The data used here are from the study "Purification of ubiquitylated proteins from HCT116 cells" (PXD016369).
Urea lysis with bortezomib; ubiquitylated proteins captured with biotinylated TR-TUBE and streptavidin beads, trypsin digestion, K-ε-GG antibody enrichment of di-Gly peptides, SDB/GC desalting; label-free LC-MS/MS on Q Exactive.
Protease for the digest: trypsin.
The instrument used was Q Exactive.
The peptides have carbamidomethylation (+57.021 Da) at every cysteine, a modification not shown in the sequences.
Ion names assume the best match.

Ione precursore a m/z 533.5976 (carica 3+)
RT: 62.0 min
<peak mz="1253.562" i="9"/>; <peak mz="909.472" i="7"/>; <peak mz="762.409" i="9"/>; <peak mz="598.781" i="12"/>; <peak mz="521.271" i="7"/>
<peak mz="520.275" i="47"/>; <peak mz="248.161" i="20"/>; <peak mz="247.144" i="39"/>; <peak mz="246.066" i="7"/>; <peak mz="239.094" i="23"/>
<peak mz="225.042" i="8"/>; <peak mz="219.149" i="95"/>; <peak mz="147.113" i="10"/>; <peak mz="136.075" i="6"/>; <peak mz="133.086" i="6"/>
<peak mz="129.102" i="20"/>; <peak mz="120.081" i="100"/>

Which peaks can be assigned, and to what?
y1 +K 147.11; y2 +T 248.16; y5 +SGQ 520.28; y6 +K[+114.0429] 762.41; y7 +F 909.47; y10++ +GDD 598.78; y11 +G 1253.56; b2 +VF 247.14; y1-H2O 129.10; a2 219.15; immonium F 120.08

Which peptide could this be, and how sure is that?
VFVGGDDFK[+114.0429]SGQTK, probability 99%